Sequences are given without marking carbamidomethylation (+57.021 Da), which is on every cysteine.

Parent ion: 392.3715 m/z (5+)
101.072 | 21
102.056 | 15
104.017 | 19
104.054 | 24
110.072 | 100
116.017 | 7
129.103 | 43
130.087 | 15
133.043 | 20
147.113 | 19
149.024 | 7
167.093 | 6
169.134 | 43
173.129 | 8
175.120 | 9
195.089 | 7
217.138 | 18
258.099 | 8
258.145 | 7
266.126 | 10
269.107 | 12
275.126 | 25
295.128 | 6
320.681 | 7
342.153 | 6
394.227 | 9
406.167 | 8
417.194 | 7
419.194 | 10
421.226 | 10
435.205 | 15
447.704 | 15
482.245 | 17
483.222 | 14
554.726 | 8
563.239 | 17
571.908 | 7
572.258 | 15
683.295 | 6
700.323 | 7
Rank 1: LMHHQGECAGHQHCQK
Probability correct: 0.99
Other candidates: none found
Chemical formula: C78H120N30O24S3 | Monoisotopic mass: 1956.8254 Da | Error: -2.2 ppm | Bonds covered: 9 of 15 | Protein: F-actin-capping protein subunit alpha-3 (CAPZA3, Q96KX2) | Protein positions: 43-58 | Neutral mass: 1956.821 Da | Order not fixed by the main ion series: L1-M2, H3-E7, C14-Q15
Fragment assignments: 101.072 Imm-Q, 102.056 Imm-E, 104.054 Imm-M, 110.072 Imm-H, 129.103 y1-H2O, 130.087 y1-NH3, 133.043 Imm-C(cam), 147.113 y1, 167.093 int. GH-CO, 195.089 int. GH, 217.138 a2, 258.145 y2-NH3, 266.126 int. HQ, 269.107 int. MH, 275.126 int. HH, 342.153 y5-NH3++, 406.167 int. MHH, 417.194 b7++, 419.194 y6++, 435.205 y3, 447.704 y7++, 483.222 y8++, 554.726 y9-NH3++, 563.239 y9++, 571.908 y14+++, 572.258 y4, 683.295 y5-NH3, 700.323 y5

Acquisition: This sample is of Homo sapiens origin. The sample: material: ejaculated spermatozoa. Proteolysis: trypsin. Fragmentation was carried out by HCD.